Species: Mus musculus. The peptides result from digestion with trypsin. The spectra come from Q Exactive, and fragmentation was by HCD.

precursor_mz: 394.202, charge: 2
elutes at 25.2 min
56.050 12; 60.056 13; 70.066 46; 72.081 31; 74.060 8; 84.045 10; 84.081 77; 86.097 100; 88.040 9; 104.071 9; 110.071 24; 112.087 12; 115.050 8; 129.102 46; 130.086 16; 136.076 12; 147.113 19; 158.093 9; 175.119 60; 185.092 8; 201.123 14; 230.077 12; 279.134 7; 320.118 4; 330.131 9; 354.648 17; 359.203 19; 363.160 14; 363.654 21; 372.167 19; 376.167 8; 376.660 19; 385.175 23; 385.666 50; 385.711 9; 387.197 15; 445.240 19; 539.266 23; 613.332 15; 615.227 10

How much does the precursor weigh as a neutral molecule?
(m/z − 1.00728) × 2 = 786.389 Da.

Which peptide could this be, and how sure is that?
GGDLPSNK (prob. 95%)

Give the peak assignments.
imm. P	70.066
imm. K-NH3	84.081
imm. L/I	86.097
imm. D	88.040
b2+	115.050
y1-H2O+	129.102
y1-NH3+	130.086
y1+	147.113
b3+	230.077
y4+	445.240

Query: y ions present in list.
y1 and y4.

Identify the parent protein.
Neurofascin (Nfasc, Q810U3), residues 284 to 291.

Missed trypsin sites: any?
Count: 0.